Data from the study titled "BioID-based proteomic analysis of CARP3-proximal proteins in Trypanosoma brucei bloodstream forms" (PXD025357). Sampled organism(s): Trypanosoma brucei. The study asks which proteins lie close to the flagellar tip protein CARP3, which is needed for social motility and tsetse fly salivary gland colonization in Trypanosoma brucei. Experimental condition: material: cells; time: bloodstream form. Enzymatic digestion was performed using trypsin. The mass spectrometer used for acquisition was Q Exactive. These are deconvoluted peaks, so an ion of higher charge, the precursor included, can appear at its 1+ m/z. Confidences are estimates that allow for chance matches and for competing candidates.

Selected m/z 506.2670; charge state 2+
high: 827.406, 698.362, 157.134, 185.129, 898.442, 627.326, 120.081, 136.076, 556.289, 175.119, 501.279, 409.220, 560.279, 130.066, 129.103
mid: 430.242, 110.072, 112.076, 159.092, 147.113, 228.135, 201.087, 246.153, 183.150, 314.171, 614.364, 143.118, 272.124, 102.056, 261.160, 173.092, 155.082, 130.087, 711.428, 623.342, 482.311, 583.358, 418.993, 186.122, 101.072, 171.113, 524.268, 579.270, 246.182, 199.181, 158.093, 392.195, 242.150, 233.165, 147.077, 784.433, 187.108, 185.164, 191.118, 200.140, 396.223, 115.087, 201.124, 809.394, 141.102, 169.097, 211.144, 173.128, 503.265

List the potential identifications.
  LAEAAFYAR - secure

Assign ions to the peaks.
y1 +R = 175.119, y3 +YA = 409.220, y4 +F = 556.289, y5 +A = 627.326, y6 +A = 698.362, y7 +E = 827.406, y8 +A = 898.442, b2 +LA = 185.129, b3 +E = 314.171, y1-NH3 = 158.093, y3-NH3 = 392.195, y7-H2O = 809.394, a2 = 157.134, int AE-CO = 173.092, int AE = 201.087, int AEA = 272.124, immonium E = 102.056, immonium F = 120.081, immonium Y = 136.076